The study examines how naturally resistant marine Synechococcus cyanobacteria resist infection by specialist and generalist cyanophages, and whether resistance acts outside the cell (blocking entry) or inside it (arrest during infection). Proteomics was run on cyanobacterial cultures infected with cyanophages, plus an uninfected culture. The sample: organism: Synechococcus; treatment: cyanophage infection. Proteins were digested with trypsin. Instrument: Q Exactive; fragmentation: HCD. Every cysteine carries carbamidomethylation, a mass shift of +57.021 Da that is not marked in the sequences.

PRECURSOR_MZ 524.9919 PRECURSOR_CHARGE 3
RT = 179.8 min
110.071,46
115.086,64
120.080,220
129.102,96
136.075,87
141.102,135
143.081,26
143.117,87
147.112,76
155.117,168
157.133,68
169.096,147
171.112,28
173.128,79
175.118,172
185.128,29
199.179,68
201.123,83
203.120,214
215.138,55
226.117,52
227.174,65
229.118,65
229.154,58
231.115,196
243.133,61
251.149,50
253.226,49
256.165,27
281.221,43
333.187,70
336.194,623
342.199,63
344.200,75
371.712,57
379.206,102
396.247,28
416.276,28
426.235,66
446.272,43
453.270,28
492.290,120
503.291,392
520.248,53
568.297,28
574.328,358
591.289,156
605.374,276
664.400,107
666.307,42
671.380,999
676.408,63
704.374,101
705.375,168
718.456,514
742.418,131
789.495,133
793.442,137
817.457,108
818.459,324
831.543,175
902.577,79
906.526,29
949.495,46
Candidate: IHQLLLLAPAGLTGR
Estimated probability: 99%
Modifications: none; Molecular formula: C72H125N21O18; Monoisotopic mass: 1571.9511 Da; Cleavages seen: 12 of 14; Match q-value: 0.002
Explained peaks:
| m/z | ion |
|---|---|
| 175.12 | y1 |
| 333.19 | y3 |
| 446.27 | y4 |
| 503.29 | y5 |
| 574.33 | y6 |
| 671.38 | y7 |
| 336.19 | y7^2+ |
| 742.42 | y8 |
| 371.71 | y8^2+ |
| 251.15 | b2 |
| 379.21 | b3 |
| 492.29 | b4 |
| 605.37 | b5 |
| 718.46 | b6 |
| 831.54 | b7 |
| 416.28 | b7^2+ |
| 902.58 | b8 |
| 141.10 | internal AP-CO |
| 143.12 | internal GL-CO |
| 157.13 | internal LA-CO |
| 169.10 | internal AP |
| 171.11 | internal GL |
| 185.13 | internal LA |
| 199.18 | internal LL-CO |
| 215.14 | internal LT |
| 226.12 | internal PAG |
| 227.17 | internal LL |
| 110.07 | imm. H |